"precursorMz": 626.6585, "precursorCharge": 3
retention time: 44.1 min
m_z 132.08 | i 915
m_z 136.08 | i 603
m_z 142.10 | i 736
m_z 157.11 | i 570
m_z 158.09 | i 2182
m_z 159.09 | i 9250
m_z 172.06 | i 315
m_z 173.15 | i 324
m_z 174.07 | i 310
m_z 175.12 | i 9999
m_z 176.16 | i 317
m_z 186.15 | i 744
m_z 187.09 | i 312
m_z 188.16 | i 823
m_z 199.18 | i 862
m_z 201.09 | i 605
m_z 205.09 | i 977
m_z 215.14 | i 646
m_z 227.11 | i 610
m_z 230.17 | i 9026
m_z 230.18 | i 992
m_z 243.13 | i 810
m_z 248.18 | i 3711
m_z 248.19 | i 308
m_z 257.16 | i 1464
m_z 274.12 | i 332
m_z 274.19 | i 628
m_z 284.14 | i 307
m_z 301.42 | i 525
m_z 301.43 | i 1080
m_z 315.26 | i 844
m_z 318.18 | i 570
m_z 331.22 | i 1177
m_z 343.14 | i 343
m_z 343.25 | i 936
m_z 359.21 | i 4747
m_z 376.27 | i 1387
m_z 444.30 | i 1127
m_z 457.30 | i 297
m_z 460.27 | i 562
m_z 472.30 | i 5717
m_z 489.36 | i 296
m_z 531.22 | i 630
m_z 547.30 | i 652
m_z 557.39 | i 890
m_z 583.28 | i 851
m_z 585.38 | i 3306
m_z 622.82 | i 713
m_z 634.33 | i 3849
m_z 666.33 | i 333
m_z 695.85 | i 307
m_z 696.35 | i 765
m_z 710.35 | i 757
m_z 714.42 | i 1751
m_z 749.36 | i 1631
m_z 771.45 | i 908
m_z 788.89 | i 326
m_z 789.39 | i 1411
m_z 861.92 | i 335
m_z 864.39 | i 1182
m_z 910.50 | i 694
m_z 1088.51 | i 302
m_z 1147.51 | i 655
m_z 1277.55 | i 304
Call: [+229.1629]-ELIEGSRDDSSWVR
Match probability: 0.99
Modified residues: a TMT 6/10/11-plex tag on the N-terminus; Precursor mass error: +2.9 ppm; Cleavages seen: 12 of 13; Source protein: Dystonin (Dst, Q91ZU6)
Identified fragments: y1 = 175.12, y2 = 274.19, y3 = 460.27, y4 = 547.30, y5 = 634.33, y6 = 749.36, y7 = 864.39, b1 = 359.21, b2 = 472.30, b3 = 585.38, b4 = 714.42, b5 = 771.45, b9++ = 622.82, b10++ = 666.33, y1-H2O = 157.11, y1-NH3 = 158.09, y2-NH3 = 257.16, y10-NH3 = 1147.51, a1 = 331.22, a2 = 444.30, a3 = 557.39, IE-CO internal = 215.14, IE internal = 243.13, SW internal = 274.12, immonium W = 159.09, cleaved tag = 230.17

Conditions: organism=Mus musculus. Protein digestion was performed with trypsin. Instrument = Q Exactive HF; fragmentation = HCD.